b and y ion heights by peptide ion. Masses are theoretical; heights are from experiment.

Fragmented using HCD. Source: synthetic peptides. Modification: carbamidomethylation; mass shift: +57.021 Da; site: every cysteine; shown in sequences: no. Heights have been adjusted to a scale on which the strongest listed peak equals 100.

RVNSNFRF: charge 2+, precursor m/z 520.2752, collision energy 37
166.086	51	y1
256.177	13	b2
322.187	10	y2
359.685	4	b6^2
370.220	26	b3
437.736	54	b7^2
457.252	27	b4
469.256	9	y3
571.295	100	b5
583.299	6	y4
670.331	21	y5
718.363	63	b6
784.374	63	y6
883.442	43	y7

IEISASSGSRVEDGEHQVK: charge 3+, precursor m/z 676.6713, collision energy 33
147.113	4	y1
243.134	95	b2
246.181	3	y2
356.218	9	b3
374.240	6	y3
443.250	1	b4
511.299	9	y4
670.831	10	y12^2
697.363	17	y6
757.863	28	y14^2
793.382	36	y15^2
812.390	5	y7
827.887	10	b16^2
836.898	96	y16^2
893.440	100	y17^2
957.961	24	y18^2

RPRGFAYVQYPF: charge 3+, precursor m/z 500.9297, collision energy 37
166.086	5	y1
263.139	84	y2
343.198	6	b6^2
424.730	35	b7^2
426.202	3	y3
474.264	39	b8^2
538.293	100	b9^2
619.825	6	b10^2
668.352	6	b11^2
685.389	2	b6
848.453	8	b7
947.521	10	b8
1075.580	8	b9

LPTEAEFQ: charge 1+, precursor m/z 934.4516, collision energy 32
147.076	34	y1
211.144	38	b2
294.145	57	y2
312.192	26	b3
441.234	54	b4
512.271	65	b5
641.314	100	b6
788.383	23	b7
821.368	26	y7

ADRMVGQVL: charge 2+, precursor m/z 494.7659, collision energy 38
132.102	28	y1
187.071	2	b2
231.170	14	y2
287.144	2	b5^2
315.655	1	b6^2
343.172	18	b3
359.229	2	y3
474.213	13	b4
573.281	24	b5
630.303	34	b6
758.361	100	b7
857.430	5	b8

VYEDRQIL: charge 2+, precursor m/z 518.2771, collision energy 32
132.102	6	y1
263.139	11	b2
396.188	3	b6^2
529.346	7	y4
644.373	25	y5
663.310	5	b5
773.415	100	y6
791.368	25	b6
904.452	7	b7
936.479	51	y7

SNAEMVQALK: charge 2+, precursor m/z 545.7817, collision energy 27
147.113	17	y1
202.082	85	b2
260.197	8	y2
273.119	29	b3
331.234	16	y3
402.162	11	b4
445.244	4	y8^2
459.293	23	y4
502.266	3	y9^2
533.202	5	b5
558.361	41	y5
632.271	2	b6
689.401	92	y6
818.444	64	y7
831.367	1	b8
889.481	100	y8

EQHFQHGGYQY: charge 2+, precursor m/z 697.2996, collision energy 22
182.081	2	y1
258.108	8	b2
310.140	15	y2
395.167	11	b3
473.203	4	y3
542.236	13	b4
542.733	13	b9^2
568.749	32	y9^2
587.246	6	y5
606.763	100	b10^2
632.778	6	y10^2
670.294	8	b5
724.305	9	y6
807.353	8	b6
852.363	4	y7
864.375	2	b7
921.396	6	b8
999.432	11	y8
1084.459	15	b9
1136.491	9	y9

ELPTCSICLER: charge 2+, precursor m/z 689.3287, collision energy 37
175.119	27	y1
243.134	7	b2
304.162	6	y2
417.246	11	y3
469.215	3	y7^2
519.739	1	y8^2
568.265	15	y9^2
577.276	40	y4
690.360	25	y5
777.392	69	y6
937.423	100	y7
1038.471	88	y8
1135.523	69	y9

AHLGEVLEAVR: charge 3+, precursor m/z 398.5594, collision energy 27
175.119	17	y1
209.103	15	b2
254.629	1	b5^2
274.187	8	y2
294.179	4	y5^2
322.187	12	b3
345.224	43	y3
379.209	4	b4
474.267	100	y4
508.251	43	b5
587.351	26	y5
607.320	63	b6
720.404	7	b7

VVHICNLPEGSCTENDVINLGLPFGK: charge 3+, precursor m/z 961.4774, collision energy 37
147.113	5	y1
204.134	28	y2
336.203	29	b3
351.203	15	y3
418.726	1	b7^2
448.255	100	y4
561.340	6	y5
609.318	7	b5
618.361	14	y6
723.361	20	b6
731.445	7	y7
836.445	42	b7
845.488	10	y8
933.497	2	b8
958.572	8	y9
1057.641	2	y10
1062.540	5	b9
1119.562	3	b10
1172.667	2	y11
1206.594	3	b11
1286.710	3	y12